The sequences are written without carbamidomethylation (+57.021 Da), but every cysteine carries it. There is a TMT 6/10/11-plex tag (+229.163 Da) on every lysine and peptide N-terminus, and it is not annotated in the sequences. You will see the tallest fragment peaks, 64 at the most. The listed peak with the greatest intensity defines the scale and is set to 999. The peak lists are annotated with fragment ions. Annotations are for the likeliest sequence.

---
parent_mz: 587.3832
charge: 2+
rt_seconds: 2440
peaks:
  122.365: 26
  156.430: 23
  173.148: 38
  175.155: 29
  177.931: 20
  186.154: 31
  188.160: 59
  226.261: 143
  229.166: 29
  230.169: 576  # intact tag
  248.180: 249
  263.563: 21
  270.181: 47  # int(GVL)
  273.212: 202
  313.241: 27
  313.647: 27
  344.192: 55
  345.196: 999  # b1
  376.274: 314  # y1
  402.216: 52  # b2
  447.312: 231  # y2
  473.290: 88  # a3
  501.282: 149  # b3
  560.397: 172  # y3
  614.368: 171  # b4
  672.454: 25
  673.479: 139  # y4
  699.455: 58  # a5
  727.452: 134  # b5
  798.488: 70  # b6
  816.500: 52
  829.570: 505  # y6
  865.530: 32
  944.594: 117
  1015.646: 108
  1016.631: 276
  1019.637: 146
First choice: N(deam)GVLLAK, secure, 99%
Modifications: deamidation on N1
Molecular formula: C48[13C]8H98N10[15N]2O14
Calculated mass: 1172.7535 Da
Explained intensity: 68%
Bonds covered: 6 of 6
Species: Homo sapiens
Order not shown by the fragments: none

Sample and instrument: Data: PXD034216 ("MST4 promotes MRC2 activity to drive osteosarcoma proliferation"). The biological source of the sample is Homo sapiens. The protease here was trypsin. MS2 spectra: HCD, acquired on Orbitrap Fusion.